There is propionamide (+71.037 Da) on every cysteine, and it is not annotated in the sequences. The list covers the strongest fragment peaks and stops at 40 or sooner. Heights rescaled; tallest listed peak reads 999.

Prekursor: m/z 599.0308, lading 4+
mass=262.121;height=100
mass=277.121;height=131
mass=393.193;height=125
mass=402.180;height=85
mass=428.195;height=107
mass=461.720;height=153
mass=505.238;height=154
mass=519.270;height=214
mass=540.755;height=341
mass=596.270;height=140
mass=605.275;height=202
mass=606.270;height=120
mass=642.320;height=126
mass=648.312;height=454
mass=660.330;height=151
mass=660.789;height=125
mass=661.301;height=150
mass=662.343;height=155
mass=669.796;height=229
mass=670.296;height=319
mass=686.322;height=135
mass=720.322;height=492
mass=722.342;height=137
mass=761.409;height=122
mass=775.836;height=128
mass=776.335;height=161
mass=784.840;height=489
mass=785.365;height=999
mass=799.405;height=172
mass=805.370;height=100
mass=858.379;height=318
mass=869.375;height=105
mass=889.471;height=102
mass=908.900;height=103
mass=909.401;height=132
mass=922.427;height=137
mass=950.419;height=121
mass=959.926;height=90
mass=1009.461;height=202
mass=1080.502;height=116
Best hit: TLFNTTFETEEASHHEACVR 0.99
Mods: only the fixed ones; Chemical formula: C102H153N29O36S; Theoretical neutral mass: 2392.0754 Da; Mass error: +7.8 ppm; Matched intensity: 77%; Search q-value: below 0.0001; Observed mass: 2392.094 Da
Fragment assignments: y6 2+ = 393.193 | y7 2+ = 461.720 | y8 2+ = 505.238 | y4 = 519.270 | y9 2+ = 540.755 | y10-H2O 2+ = 596.270 | y10 2+ = 605.275 | y15 3+ = 606.270 | y5 = 648.312 | b6-H2O = 660.330 | y11-H2O 2+ = 660.789 | y11 2+ = 669.796 | y11 2+ isotope = 670.296 | y12 2+ = 720.322 | y13-H2O 2+ = 775.836 | y13-NH3 2+ = 776.335 | y13 2+ = 784.840 | y6 = 785.365 | y14 2+ = 858.379 | y15 2+ = 908.900 | y15 2+ isotope = 909.401 | y7 = 922.427 | y16-H2O 2+ = 950.419 | y8 = 1009.461 | y9 = 1080.502

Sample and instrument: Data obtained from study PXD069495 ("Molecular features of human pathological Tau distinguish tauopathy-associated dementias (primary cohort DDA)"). Source organism: Homo sapiens. Conditions of this sample: material: cerebral cortex; clinical group: chronic traumatic encephalopathy; extract: sarkosyl-insoluble fraction. Digestion of the proteins employed trypsin. The data come from timsTOF Pro.